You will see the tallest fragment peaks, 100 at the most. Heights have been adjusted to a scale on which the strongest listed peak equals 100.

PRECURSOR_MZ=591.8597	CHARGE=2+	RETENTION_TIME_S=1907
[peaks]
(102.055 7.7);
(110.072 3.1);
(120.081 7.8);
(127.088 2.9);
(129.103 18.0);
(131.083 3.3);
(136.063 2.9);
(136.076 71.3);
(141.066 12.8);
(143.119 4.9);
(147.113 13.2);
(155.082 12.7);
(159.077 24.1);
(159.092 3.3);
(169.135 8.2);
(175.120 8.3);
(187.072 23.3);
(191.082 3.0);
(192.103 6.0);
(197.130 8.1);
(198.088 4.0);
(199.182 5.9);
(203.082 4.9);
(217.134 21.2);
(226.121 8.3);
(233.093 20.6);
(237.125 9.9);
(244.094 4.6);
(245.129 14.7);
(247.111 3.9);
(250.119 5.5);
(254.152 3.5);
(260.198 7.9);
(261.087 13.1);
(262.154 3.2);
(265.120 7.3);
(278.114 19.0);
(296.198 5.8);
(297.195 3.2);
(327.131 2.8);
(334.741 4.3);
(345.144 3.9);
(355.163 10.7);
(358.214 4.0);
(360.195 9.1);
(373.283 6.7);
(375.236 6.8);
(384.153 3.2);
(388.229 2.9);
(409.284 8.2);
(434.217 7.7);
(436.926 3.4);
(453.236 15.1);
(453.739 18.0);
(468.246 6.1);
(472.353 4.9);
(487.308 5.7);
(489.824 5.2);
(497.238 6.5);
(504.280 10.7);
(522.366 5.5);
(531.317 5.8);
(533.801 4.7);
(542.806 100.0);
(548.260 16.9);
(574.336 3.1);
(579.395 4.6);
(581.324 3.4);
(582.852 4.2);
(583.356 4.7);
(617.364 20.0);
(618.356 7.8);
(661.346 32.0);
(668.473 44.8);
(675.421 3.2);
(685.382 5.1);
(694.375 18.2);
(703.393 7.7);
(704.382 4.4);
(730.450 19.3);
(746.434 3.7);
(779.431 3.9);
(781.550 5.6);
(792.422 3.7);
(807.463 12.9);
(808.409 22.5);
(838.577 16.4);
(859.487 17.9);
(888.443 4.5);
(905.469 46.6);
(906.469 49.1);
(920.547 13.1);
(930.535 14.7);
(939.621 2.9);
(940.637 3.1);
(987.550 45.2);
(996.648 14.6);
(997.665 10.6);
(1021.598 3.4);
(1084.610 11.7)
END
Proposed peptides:
1. GEGTGLPVVLLK [99%]
Formula: C54H95N13O16; Monoisotopic mass: 1181.7020 Da; Error: +2.4 ppm; Explained intensity: 20%; Cleavages seen: 9 of 11; From protein: Uncharacterized protein (SAMN02745219_02499, A0A1M6J456); Location: 65-76; Observed mass: 1181.705 Da
Ion assignments: 668.473 [y6]; 159.077 [a2]; 187.072 [b2]; 129.103 [y1-H2O]; 838.577 [y8]; 996.648 [y10]; 147.113 [y1]; 260.198 [y2]; 102.055 [imm E]; 373.283 [y3]; 497.238 [b6-H2O]; 781.550 [y7]; 489.824 [y10-H2O 2+]; 472.353 [y4]; 583.356 [precursor-H2O 2+ isotope]; 244.094 [b3]; 334.741 [y6 2+]; 582.852 [precursor-H2O 2+]; 345.144 [b4]; 792.422 [b9-H2O]; 384.153 [b5-H2O]; 939.621 [y9]; 327.131 [b4-H2O]

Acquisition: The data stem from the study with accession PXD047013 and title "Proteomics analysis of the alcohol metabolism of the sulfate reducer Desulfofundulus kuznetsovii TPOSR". Organism(s): Desulfofundulus sp. TPOSR. Conditions of this sample: strain: TPOSR (DSM 110707); genome: GCF_011393055.1; material: cells; treatment: lactate (20 mM) as electron donor; time: mid-exponential phase. Cleavage enzyme: trypsin. Mass spectrometer: Orbitrap Exploris 480. Fragmentation method: HCD.